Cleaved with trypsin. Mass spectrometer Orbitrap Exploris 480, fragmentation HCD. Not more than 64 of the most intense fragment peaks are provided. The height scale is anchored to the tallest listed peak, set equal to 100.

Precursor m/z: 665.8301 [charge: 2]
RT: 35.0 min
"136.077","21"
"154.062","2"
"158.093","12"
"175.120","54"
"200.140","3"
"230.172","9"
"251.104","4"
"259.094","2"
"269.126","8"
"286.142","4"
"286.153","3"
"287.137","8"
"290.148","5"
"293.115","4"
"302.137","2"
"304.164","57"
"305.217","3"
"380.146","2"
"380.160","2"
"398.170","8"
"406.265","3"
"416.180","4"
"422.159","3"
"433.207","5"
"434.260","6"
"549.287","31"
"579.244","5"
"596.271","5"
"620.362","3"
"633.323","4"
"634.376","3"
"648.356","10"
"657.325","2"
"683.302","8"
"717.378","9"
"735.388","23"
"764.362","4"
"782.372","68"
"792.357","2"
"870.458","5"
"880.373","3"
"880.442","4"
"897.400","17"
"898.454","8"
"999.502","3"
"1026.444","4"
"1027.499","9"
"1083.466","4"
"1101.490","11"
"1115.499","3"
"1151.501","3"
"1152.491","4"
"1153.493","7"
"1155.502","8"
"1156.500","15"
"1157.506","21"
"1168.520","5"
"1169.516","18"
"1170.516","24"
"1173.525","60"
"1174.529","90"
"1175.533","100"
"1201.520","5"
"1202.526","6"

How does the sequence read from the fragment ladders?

Since the precursor at m/z 665.8301 has charge 2+, its neutral mass is 1329.646 Da.

y ions: C-terminus first, starting mass water plus a proton (19.018):
y1 175.120: +156.102 = R
y2 304.164: +129.044 = E
y3 433.207: +129.043 = E
y4 596.271: +163.064 = Y
y5 683.302: +87.031 = S
y6 782.372: +99.070 = V
y7 897.400: +115.028 = D
Spacing between the final y ion and MH+: 433.25 = E with the terminal +304.21

Reading the b ions from the N-terminus, with a proton (1.007) as the start:
b1 434.260: +433.253 = E with the terminal +304.21
b2 549.287: +115.027 = D
b3 648.356: +99.069 = V
b4 735.388: +87.032 = S
b5 898.454: +163.066 = Y
b6 1027.499: +129.045 = E
Beyond the last b ion, up to the whole peptide (MH+, less water): 285.14 = a gap (could be E + R, or V + W, in either order)

We match the spectrum to (tmtpro)-EDVSYEER, calculated mass 1329.637 Da.

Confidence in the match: high, 99%
Ion assignments: 782.372 = y6 | 304.164 = y2 | 175.120 = y1 | 549.287 = b2 | 735.388 = b4 | 136.077 = immonium Y | 897.400 = y7 | 158.093 = y1-NH3 | 648.356 = b3 | 717.378 = b4-H2O | 1027.499 = b6 | 683.302 = y5 | 898.454 = b5 | 287.137 = y2-NH3 | 434.260 = b1 | 596.271 = y4 | 579.244 = y4-NH3 | 433.207 = y3 | 870.458 = a5 | 251.104 = int(SY) | 764.362 = y6-H2O | 880.442 = b5-H2O | 416.180 = y3-NH3 | 293.115 = int(YE) | 305.217 = tag ion | 999.502 = a6 | 422.159 = int(YEE) | 286.153 = y2-H2O | 880.373 = y7-NH3 | 620.362 = a3 | 406.265 = a1 | 380.146 = int(SYE) | 259.094 = int(EE) | 302.137 = int(DVS)